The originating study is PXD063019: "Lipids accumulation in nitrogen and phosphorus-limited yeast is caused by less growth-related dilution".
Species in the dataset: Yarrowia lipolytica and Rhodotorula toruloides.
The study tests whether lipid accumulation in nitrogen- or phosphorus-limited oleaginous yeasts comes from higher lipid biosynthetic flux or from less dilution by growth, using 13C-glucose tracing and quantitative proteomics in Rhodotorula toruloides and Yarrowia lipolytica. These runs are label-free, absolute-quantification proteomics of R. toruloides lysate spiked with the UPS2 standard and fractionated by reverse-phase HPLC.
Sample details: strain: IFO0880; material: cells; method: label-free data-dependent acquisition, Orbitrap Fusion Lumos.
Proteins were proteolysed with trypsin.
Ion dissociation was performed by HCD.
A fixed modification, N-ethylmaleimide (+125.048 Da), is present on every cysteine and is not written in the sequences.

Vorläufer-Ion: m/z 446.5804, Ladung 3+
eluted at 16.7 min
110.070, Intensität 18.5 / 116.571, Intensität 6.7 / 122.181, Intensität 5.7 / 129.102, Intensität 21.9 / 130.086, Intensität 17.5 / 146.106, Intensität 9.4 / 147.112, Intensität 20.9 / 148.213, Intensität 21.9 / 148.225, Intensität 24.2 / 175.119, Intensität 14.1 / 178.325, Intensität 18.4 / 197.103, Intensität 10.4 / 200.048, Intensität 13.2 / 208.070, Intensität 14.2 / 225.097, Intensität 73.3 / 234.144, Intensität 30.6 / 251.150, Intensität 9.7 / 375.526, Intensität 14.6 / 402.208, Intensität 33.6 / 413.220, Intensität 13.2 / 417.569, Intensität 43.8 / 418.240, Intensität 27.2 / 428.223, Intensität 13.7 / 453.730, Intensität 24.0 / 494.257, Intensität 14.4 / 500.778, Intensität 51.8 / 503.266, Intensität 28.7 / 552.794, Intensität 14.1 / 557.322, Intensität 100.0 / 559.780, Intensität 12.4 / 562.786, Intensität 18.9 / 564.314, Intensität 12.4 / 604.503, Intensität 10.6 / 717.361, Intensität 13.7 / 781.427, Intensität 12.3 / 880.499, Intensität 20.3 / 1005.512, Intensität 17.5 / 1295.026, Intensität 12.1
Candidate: SHLGRPNGSVVSK (99%)
Mods: none
Formula: C56H96N20O18
Monoisotopic mass: 1336.7211 Da
Precursor mass error: -1.3 ppm
Protein: Phosphoglycerate kinase (FGENESH: predicted gene_8.31, A0A061BI85)
Neutral mass: 1336.719 Da
Annotated peaks:
- Imm-H, 110.07
- y1-H2O+, 129.10
- y1-NH3+, 130.09
- y1+, 147.11
- a2+, 197.10
- b2+, 225.10
- y2+, 234.14
- y5-H2O++, 251.15
- y12+++, 417.57
- b9++, 453.73
- b10-H2O++, 494.26
- y10++, 500.78
- b10++, 503.27
- b11++, 552.79
- y11++, 557.32
- b10+, 1005.51